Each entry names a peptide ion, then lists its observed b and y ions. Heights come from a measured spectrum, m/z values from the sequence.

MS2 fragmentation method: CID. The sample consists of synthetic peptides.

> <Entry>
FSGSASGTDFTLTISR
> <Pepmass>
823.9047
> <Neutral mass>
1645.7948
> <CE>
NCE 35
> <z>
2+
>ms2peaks
262.151/110 = y2
375.235/130 = y3
379.161/40 = b4
450.198/100 = b5
476.283/470 = y4
476.759/70 = y8^2
537.230/50 = b6
589.367/240 = y5
594.252/20 = b7
599.309/30 = y11^2
634.828/30 = y12^2
678.344/40 = y13^2
690.414/320 = y6
695.299/50 = b8
706.854/170 = y14^2
750.370/110 = y15^2
810.326/100 = b9
837.483/300 = y7
952.510/440 = y8
957.395/70 = b10
1053.557/300 = y9
1058.443/50 = b11
1110.579/810 = y10
1171.527/120 = b12
1197.611/1000 = y11
1268.648/240 = y12
1272.574/60 = b13
1355.680/40 = y13
1385.658/60 = b14
1412.702/50 = y14
1472.690/20 = b15
$$$$

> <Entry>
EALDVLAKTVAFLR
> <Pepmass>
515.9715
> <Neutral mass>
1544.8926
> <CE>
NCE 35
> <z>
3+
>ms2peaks
253.658/52 = y4^2
288.203/31 = y2
303.192/31 = y5^2
353.716/21 = y6^2
417.763/62 = y7^2
435.271/186 = y3
453.282/206 = y8^2
506.309/1000 = y4
509.824/227 = y9^2
559.358/103 = y10^2
605.377/82 = y5
616.872/103 = y11^2
673.414/72 = y12^2
706.425/52 = y6
905.557/103 = y8
$$$$

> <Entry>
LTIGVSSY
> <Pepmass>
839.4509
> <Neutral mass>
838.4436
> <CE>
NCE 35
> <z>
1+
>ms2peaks
269.113/60 = y2
328.223/30 = b3
356.145/100 = y3
385.245/120 = b4
455.214/60 = y4
484.313/1000 = b5
512.235/340 = y5
571.345/360 = b6
625.319/990 = y6
658.377/540 = b7
726.367/10 = y7
$$$$

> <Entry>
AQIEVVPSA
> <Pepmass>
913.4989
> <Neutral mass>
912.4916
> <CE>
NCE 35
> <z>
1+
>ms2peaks
373.208/30 = y4
442.230/20 = b4
541.298/160 = b5
640.366/1000 = b6
737.419/20 = b7
824.451/40 = b8
$$$$

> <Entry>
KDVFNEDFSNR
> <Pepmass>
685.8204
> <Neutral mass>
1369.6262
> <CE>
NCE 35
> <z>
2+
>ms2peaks
244.129/110 = b2
289.162/30 = y2
343.198/120 = b3
376.194/130 = y3
490.266/120 = b4
514.725/10 = y8^2
523.262/1000 = y4
541.743/10 = b9^2
604.309/50 = b5
621.773/40 = y10^2
638.289/470 = y5
733.352/90 = b6
767.332/390 = y6
848.378/580 = b7
881.375/730 = y7
995.447/60 = b8
1028.443/780 = y8
1082.479/30 = b9
1127.512/460 = y9
1196.522/40 = b10
1242.539/670 = y10
$$$$

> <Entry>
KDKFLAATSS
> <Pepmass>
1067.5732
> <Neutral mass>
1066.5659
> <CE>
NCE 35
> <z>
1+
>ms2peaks
372.224/40 = b3
519.293/50 = b4
632.377/260 = b5
696.356/30 = y7
703.414/440 = b6
774.451/900 = b7
824.451/230 = y8
875.499/1000 = b8
939.478/130 = y9
962.531/910 = b9
$$$$